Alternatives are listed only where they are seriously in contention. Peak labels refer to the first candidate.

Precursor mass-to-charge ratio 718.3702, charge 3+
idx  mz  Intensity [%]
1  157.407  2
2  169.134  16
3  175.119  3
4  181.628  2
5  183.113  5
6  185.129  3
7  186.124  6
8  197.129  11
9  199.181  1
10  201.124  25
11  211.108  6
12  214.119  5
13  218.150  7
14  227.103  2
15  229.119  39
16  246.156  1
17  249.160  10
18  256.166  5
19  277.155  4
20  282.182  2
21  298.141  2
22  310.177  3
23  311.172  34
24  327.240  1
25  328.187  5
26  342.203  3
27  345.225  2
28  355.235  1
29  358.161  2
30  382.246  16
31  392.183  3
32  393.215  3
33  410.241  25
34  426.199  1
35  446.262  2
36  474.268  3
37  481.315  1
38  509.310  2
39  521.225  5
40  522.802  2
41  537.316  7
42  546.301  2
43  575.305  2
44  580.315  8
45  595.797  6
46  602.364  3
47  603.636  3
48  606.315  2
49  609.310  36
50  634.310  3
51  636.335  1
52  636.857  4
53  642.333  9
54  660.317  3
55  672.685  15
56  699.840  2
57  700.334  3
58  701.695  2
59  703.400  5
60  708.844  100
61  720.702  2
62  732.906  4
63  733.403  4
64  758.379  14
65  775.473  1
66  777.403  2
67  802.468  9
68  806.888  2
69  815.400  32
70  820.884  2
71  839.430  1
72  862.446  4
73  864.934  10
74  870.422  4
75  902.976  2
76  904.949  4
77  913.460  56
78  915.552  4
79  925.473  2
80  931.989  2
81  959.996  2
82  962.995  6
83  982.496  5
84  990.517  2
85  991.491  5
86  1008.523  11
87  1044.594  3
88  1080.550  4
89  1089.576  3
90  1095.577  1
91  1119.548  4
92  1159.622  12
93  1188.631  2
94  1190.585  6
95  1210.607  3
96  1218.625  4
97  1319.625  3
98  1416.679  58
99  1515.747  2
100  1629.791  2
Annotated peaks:
169.134: int VP-28
175.119: y1
186.124: int VN-28
197.129: int VP
201.124: a2
211.108: b2-18
214.119: int VN
227.103: int PE
229.119: b2
246.156: y2
298.141: int PEA
310.177: b3-18
311.172: int PVN
328.187: b3
345.225: y3
410.241: int VPVN
426.199: int PEAQ
474.268: y4
595.797: y10(2+)
602.364: y5
609.310: y16(3+)
636.335: int PVNVPE
642.333: y17(3+)
660.317: y11(2+)
699.840: y12-18(2+)
700.334: y12-17(2+)
708.844: y12(2+)
733.403: y6
758.379: y13(2+)
806.888: y14-17(2+)
815.400: y14(2+)
862.446: y7
864.934: y15(2+)
904.949: b16(2+)
913.460: y16(2+)
962.995: y17(2+)
991.491: y8
1119.548: y9
1190.585: y10
1319.625: y11
1416.679: y12
1515.747: y13
1629.791: y14
Sequence: EVVPVNVPEAQEEMKEVAR
Estimated confidence: firm, 99%
Formula: C92H153N25O32S; Precursor error: +2.5 ppm; Explained intensity: 72%; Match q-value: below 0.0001; Precursor neutral mass: 2152.089 Da; Residues the ladder does not order: E1-V2

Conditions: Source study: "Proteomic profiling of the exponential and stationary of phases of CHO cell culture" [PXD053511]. Sample: Cricetulus griseus. Sample conditions: strain: CHO-K1GS (non-antibody producing); material: cell pellet; medium: CD FortiCHO with 4 mM L-glutamine; treatment: cycloheximide before harvest; dose: 100 µg/ml for 5 min; time: 96 h (exponential phase). The digesting enzyme was trypsin. How were the spectra acquired? On Orbitrap Eclipse, using HCD.